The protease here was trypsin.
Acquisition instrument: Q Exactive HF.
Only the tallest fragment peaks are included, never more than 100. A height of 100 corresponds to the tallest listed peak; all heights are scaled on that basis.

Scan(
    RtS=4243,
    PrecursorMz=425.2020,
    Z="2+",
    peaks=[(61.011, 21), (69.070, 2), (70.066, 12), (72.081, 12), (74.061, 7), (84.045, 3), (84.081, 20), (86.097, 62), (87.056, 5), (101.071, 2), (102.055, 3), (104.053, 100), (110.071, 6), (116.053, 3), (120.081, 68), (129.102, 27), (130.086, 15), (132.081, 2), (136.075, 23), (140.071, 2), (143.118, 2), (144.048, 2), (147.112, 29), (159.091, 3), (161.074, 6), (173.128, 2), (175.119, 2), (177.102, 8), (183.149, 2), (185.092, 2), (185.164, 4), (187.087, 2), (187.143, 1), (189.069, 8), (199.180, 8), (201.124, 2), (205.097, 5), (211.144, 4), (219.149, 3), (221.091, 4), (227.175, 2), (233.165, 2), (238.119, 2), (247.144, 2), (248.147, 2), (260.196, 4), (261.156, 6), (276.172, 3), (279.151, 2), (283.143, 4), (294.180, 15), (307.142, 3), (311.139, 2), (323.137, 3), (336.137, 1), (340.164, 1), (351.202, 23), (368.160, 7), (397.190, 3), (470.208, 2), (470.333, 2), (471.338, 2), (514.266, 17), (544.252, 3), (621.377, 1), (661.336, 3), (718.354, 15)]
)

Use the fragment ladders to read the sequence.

With m/z 425.2020 and charge 2+, the precursor has a neutral mass of 848.389 Da.

y fragments, read from the C-terminus, starting with one water and one proton (19.018):
y1 147.112: +128.094 = K
y2 294.180: +147.068 = F
y3 351.202: +57.022 = G
y4 514.266: +163.064 = Y
y5 661.336: +147.070 = F
y6 718.354: +57.018 = G
Remainder from the last y ion to MH+: 131.04 = M

The b-ion series, read from the N-terminus, with a start of 1.007 (one proton):
b2 189.069: +188.062 = a gap that could be G + M, or S + T
b3 336.137: +147.068 = F

The matched peptide reads MGFYGFK and has a calculated mass of 848.389 Da.

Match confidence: 99%
Peak assignments:
104.053,Imm-M
120.081,Imm-F
147.112,y1
129.102,y1-H2O
136.075,Imm-Y
351.202,y3
84.081,Imm-K-NH3
514.266,y4
294.180,y2
130.086,y1-NH3
718.354,y6
189.069,b2
177.102,int. GF-CO
368.160,int. GFY
161.074,a2
205.097,int. GF
283.143,int. FY-CO
221.091,int. YG
661.336,y5
276.172,y2-H2O
311.139,int. FY
336.137,b3